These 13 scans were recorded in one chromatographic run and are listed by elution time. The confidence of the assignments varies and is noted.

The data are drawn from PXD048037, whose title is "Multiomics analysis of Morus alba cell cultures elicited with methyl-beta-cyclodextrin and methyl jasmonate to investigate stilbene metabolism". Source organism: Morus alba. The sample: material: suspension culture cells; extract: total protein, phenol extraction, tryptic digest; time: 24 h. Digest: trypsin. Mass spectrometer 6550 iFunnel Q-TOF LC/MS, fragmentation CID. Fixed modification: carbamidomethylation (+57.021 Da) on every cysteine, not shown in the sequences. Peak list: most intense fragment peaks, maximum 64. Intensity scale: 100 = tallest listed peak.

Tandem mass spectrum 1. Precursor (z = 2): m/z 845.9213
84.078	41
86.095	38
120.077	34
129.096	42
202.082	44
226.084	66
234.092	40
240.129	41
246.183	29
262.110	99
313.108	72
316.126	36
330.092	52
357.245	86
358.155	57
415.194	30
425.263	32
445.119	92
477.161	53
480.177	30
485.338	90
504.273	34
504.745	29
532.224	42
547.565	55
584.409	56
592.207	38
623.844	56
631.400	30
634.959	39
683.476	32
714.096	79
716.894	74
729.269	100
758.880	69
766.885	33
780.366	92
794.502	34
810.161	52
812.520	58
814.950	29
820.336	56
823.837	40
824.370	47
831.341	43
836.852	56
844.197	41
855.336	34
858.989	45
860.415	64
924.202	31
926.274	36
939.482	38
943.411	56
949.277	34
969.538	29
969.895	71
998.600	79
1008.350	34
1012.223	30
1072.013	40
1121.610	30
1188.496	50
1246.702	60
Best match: (fo)-DDADFTWEVVKPLK
Probability: 0.85
Formula: C78H115N17O25
Calculated monoisotopic mass: 1689.8250 Da
Share of listed intensity explained: 27%
Bond coverage: 9 of 13
Protein match: S-adenosylmethionine synthase (L484_025140, W9RAW2)
Protein positions: 374-387
Annotation:
357.245 → y3
485.338 → y4
584.409 → y5
683.476 → y6
812.520 → y7
998.600 → y8
1246.702 → y10
716.894 → y12++
330.092 → b3
445.119 → b4
1008.350 → b8
794.502 → y7-H2O
1188.496 → b10-H2O
415.194 → internal WEV
86.095 → imm(L/I)

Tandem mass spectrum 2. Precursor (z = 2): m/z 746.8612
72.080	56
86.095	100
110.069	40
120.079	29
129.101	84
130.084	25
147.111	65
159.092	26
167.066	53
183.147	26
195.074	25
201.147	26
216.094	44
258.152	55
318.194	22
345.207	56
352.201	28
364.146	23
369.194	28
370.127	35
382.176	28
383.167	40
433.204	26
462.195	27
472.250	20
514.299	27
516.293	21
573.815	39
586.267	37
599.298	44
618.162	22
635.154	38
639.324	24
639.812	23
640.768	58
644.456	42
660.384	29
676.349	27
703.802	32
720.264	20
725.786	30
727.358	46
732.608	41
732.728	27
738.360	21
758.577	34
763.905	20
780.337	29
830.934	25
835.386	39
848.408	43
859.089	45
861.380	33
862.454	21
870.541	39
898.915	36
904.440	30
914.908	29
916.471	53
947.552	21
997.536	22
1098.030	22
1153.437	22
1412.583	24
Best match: none found

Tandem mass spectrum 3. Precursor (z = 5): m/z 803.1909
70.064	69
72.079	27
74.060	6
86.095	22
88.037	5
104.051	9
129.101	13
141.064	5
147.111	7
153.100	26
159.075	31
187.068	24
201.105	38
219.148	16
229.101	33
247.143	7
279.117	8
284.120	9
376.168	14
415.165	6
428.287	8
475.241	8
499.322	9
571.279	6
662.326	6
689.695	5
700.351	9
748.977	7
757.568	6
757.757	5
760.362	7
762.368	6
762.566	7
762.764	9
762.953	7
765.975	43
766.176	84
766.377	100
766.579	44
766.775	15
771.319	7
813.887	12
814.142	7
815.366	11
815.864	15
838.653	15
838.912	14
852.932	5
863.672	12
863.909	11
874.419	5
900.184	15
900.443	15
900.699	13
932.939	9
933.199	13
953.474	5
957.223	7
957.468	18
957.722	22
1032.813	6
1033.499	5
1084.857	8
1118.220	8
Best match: DAPMFVVGVNEHEYKPELDIVSNASCTTNCLAPLAK, carrying a sodium ion in place of a proton (+21.982 Da) at an undetermined site
Probability: 0.40
Annotation:
147.111 → y1
74.060 → y1++
428.287 → y4
499.322 → y5
1032.813 → y27+++
1084.857 → y29+++
187.068 → b2
284.120 → b3
415.165 → b4
760.362 → b7
129.101 → y1-H2O
159.075 → a2
376.168 → internal PMF
70.064 → imm(P)
72.079 → imm(V)
86.095 → imm(L/I)
88.037 → imm(D)
104.051 → imm(M)

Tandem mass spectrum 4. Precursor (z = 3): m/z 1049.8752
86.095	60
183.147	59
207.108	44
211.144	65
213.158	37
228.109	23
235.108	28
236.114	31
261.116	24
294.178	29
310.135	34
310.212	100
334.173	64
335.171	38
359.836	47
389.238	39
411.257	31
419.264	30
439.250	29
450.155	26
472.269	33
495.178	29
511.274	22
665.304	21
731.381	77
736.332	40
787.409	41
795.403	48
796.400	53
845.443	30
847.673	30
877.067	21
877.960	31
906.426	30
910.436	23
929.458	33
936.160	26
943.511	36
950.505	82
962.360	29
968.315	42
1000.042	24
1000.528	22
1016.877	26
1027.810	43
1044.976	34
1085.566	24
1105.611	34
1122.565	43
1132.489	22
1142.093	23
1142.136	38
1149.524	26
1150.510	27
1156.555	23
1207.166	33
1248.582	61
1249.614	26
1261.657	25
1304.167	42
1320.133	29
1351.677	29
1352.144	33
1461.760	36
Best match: YAVICQEN(deam)GLVPIVEPEILVDGPHDIEK
Probability: 0.45
Other contenders: YAVICQ(deam)ENGLVPIVEPEILVDGPHDIEK [0.35]; YAVICQENGLVPIVEPEILVDGPHDIEK picked at isotope +1 [0.05]
Protein match: Fructose-bisphosphate aldolase (L484_013807, W9R450)
Protein positions: 169-196
Annotation (first sequence):
389.238 → y3
795.403 → y7
910.436 → y8
1122.565 → y10
1461.760 → y13
731.381 → y13++
845.443 → y15++
950.505 → y17++
1000.042 → y18++
235.108 → b2
334.173 → b3
1149.524 → b10
1248.582 → b11
1132.489 → b10-NH3
310.212 → internal LVP
86.095 → imm(L/I)

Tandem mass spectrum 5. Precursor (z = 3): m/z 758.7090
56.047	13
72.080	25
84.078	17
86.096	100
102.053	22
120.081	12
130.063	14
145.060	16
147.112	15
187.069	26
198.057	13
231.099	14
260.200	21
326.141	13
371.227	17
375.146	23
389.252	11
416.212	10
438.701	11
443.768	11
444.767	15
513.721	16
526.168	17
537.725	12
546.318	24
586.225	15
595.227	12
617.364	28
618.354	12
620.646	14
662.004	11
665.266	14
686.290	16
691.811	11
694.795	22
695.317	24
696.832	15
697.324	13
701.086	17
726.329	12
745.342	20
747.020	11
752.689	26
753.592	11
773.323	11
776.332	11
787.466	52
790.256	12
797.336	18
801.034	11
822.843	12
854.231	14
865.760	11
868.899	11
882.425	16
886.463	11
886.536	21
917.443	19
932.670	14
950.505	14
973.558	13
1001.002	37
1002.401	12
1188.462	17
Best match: SGETEDTFIADLSVGLATGQIK, carrying a sodium ion in place of a proton (+21.982 Da) at an undetermined site
Probability: 0.90
Annotation:
147.112 → y1
260.200 → y2
546.318 → y5
617.364 → y6
787.466 → y8
886.536 → y9
443.768 → y9++
973.558 → y10
950.505 → y18++
1001.002 → y19++
145.060 → b2
375.146 → b4
526.168 → b5
1002.401 → b9
1188.462 → b11
371.227 → y3-NH3
187.069 → internal GE
72.080 → imm(V)
86.096 → imm(L/I)
102.053 → imm(E)
120.081 → imm(F)

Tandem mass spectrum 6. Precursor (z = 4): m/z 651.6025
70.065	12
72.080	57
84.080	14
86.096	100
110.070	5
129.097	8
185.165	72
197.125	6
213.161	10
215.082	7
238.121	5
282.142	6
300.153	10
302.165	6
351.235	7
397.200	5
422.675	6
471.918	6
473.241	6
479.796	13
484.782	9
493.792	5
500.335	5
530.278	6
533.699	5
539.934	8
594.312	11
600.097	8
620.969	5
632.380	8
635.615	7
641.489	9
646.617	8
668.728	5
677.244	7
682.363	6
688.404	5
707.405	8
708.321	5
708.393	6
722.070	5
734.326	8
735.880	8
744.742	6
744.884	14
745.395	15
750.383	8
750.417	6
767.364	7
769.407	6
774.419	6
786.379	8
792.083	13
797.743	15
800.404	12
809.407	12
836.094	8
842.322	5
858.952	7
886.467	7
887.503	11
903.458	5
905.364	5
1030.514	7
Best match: VINDKFGIVEGLMTTVHSITATQ(deam)K
Probability: 0.30
Annotation:
886.467 → y8
594.312 → y11++
744.884 → y14++
809.407 → y15++
539.934 → y15+++
858.952 → y16++
797.743 → y22+++
213.161 → b2
774.419 → b7
887.503 → b8
493.792 → b9++
735.880 → y14-H2O++
800.404 → y15-H2O++
484.782 → b9-H2O++
185.165 → a2
72.080 → imm(V)
84.080 → imm(K-NH3)
86.096 → imm(L/I)
110.070 → imm(H)

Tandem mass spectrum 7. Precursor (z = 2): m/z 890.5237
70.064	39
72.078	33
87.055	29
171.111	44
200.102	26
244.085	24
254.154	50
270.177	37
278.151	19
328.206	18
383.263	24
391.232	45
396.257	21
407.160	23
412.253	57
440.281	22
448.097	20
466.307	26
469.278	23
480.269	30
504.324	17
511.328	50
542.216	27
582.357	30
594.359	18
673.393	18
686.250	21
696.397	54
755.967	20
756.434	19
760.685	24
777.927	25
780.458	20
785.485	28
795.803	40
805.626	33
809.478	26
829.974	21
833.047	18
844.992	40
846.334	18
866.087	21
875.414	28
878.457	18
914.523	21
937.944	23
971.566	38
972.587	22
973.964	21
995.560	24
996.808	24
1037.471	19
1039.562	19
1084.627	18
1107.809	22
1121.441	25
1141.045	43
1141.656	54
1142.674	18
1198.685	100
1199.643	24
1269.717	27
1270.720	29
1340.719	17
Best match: VAVLGAAGGIGQ(deam)PLALLMK
Probability: 0.98
Formula: C81H142N20O22S
Calculated monoisotopic mass: 1779.0328 Da
Share of listed intensity explained: 44%
Bond coverage: 14 of 18
Protein match: Malate dehydrogenase (L484_018688, W9S9W9)
Protein positions: 39-57
Annotation:
278.151 → y2
391.232 → y3
504.324 → y4
785.485 → y7
914.523 → y8
971.566 → y9
1084.627 → y10
1141.656 → y11
1198.685 → y12
1269.717 → y13
171.111 → b2
270.177 → b3
383.263 → b4
440.281 → b5
511.328 → b6
582.357 → b7
696.397 → b9
809.478 → b10
995.560 → b12
200.102 → internal GAA
70.064 → imm(P)
72.078 → imm(V)
1270.720 → y13 iso1

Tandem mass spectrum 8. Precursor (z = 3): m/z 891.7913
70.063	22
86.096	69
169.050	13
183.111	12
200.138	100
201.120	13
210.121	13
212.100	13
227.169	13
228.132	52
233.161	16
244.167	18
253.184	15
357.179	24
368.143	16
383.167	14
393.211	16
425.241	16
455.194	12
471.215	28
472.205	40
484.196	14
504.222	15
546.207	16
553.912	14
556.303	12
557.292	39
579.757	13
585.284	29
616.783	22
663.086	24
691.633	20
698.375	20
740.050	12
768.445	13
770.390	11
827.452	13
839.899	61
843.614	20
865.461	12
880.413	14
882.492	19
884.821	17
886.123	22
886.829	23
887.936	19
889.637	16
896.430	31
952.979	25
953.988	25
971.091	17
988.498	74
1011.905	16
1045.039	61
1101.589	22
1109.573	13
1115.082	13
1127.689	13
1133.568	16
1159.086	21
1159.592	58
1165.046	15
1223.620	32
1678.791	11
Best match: NLQ(deam)DIIAILGMDELSEDDKLTVAR
Probability: 0.90
Formula: C114H193N29O42S
Calculated monoisotopic mass: 2672.3579 Da
Share of listed intensity explained: 58%
Bond coverage: 9 of 23
Protein match: ATP synthase subunit beta (L484_025862, W9R2H6)
Protein positions: 459-482
Annotation:
1133.568 → y10
1678.791 → y15
839.899 → y15++
896.430 → y16++
952.979 → y17++
988.498 → y18++
1045.039 → y19++
1101.589 → y20++
1159.086 → y21++
1223.620 → y22++
228.132 → b2
357.179 → b3
472.205 → b4
585.284 → b5
698.375 → b6
882.492 → b8
887.936 → y16-NH3++
210.121 → b2-H2O
865.461 → b8-NH3
200.138 → a2
557.292 → a5
886.123 → parent-NH3+++
86.096 → imm(L/I)
1159.592 → y21++ iso1

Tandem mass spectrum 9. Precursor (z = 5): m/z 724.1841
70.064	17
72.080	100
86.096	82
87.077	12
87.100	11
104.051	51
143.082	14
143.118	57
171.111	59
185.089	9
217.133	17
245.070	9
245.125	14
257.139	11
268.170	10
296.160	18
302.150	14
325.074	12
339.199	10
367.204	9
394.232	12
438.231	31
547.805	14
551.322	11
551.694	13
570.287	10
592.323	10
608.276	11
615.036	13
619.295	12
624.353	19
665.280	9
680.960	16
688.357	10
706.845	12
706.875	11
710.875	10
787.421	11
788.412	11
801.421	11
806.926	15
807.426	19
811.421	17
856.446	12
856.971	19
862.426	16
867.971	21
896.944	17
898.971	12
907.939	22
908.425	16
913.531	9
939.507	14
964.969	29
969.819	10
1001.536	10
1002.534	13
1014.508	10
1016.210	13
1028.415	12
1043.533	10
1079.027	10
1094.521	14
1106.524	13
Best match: AVMLADIAHISGLVAAGVIPSPFEYADVVTTTTHK with a sodium ion in place of a proton (+21.982 Da); the site is not settled
Probability: 0.40
Annotation:
688.357 → y6
787.421 → y7
1001.536 → y9
896.944 → y16++
171.111 → b2
302.150 → b3
806.926 → b17++
856.446 → b18++
367.204 → y3-H2O
570.287 → y5-NH3
143.118 → a2
143.082 → internal AA
185.089 → internal PS
217.133 → internal PF-CO
245.125 → internal PF
70.064 → imm(P)
72.080 → imm(V)
86.096 → imm(L/I)
104.051 → imm(M)
87.100 → imm(L/I) iso1
807.426 → b17++ iso1

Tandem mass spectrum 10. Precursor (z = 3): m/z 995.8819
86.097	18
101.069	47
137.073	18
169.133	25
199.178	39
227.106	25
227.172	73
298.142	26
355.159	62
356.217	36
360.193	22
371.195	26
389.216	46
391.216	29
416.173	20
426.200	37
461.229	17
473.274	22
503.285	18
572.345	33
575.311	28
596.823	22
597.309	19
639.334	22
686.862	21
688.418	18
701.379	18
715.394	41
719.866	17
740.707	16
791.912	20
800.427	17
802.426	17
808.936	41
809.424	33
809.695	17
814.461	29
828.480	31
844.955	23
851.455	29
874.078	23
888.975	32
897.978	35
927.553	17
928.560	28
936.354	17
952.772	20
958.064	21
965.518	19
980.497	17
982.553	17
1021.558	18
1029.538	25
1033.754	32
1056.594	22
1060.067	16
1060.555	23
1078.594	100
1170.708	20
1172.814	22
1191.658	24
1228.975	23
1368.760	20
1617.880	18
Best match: LLEPVYLVEIQAPEQ(deam)ALGGIYSVLNQK
Probability: 0.40
Other contenders: LLEPVYLVEIQAPEQALGGIYSVLNQK picked at isotope +1 [0.35]; LLEPVYLVEIQ(deam)APEQALGGIYSVLNQK [0.15]
Annotation (first sequence):
389.216 → y3
851.455 → y7
1021.558 → y9
1078.594 → y10
1191.658 → y11
1617.880 → y15
809.424 → y15++
844.955 → y16++
965.518 → y18++
227.172 → b2
356.217 → b3
715.394 → b6
828.480 → b7
927.553 → b8
1056.594 → b9
1368.760 → b12
800.427 → y15-H2O++
199.178 → a2
360.193 → internal PVY
426.200 → internal QAPE
473.274 → internal PVYL
572.345 → internal PVYLV
701.379 → internal PVYLVE
86.097 → imm(L/I)
101.069 → imm(Q)

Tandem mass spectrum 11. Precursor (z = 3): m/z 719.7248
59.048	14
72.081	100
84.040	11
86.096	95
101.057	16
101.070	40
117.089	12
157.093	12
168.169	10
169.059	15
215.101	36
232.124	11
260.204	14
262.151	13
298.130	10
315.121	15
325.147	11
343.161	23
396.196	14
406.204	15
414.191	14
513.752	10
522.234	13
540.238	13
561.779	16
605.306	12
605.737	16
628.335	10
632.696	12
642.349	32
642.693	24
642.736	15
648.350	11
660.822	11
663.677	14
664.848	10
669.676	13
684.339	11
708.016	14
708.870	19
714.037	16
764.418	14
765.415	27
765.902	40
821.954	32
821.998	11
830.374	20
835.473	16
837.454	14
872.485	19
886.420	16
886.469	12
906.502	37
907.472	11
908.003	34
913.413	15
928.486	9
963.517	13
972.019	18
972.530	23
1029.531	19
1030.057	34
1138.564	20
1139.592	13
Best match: VDQATLFDLILAANYLNIK + a sodium ion in place of a proton (+21.982 Da) (site open)
Probability: 0.90
Annotation:
764.418 → y6
835.473 → y7
906.502 → y8
765.415 → y13++
821.954 → y14++
872.485 → y15++
908.003 → y16++
972.019 → y17++
648.350 → y17+++
1029.531 → y18++
215.101 → b2
343.161 → b3
414.191 → b4
628.335 → b6
1138.564 → b10
963.517 → y17-NH3++
325.147 → b3-H2O
714.037 → parent-NH3+++
72.081 → imm(V)
86.096 → imm(L/I)
101.070 → imm(Q)

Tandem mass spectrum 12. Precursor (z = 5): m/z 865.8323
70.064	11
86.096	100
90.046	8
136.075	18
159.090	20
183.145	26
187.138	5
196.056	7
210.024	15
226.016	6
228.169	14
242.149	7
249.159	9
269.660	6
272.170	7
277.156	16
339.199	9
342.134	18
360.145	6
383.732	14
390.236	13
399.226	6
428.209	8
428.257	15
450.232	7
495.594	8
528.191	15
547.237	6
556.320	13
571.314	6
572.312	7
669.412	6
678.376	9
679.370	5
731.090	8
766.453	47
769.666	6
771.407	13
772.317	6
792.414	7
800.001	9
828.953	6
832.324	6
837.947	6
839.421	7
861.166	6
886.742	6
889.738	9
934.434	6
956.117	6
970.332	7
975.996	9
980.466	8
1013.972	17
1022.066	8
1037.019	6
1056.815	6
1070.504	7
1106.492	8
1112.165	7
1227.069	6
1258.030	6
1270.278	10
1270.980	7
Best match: LYIQTLDPADEDKFDFDILDTTTIWPEDLIPLQPVGR + a sodium ion in place of a proton (+21.982 Da) (site open)
Probability: 0.40
Annotation:
428.257 → y4
556.320 → y5
669.412 → y6
766.453 → y7
383.732 → y7++
678.376 → y12++
771.407 → y13++
1037.019 → y18++
277.156 → b2
390.236 → b3
1013.972 → b17++
1070.504 → b18++
249.159 → a2
242.149 → internal IQ
528.191 → internal PADED
70.064 → imm(P)
86.096 → imm(L/I)
136.075 → imm(Y)
159.090 → imm(W)

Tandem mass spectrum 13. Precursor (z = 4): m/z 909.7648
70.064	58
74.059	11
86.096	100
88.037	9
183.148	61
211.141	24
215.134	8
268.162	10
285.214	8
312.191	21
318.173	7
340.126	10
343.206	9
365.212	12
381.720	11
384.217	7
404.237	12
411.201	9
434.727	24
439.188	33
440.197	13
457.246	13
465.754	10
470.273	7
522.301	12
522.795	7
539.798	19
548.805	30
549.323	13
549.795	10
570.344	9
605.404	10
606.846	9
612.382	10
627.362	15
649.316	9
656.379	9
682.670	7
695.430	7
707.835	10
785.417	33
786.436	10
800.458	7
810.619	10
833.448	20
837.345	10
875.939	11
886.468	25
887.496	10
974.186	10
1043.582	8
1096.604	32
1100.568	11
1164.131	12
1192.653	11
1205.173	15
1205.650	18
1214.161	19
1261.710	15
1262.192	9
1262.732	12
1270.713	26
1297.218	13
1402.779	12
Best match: unidentified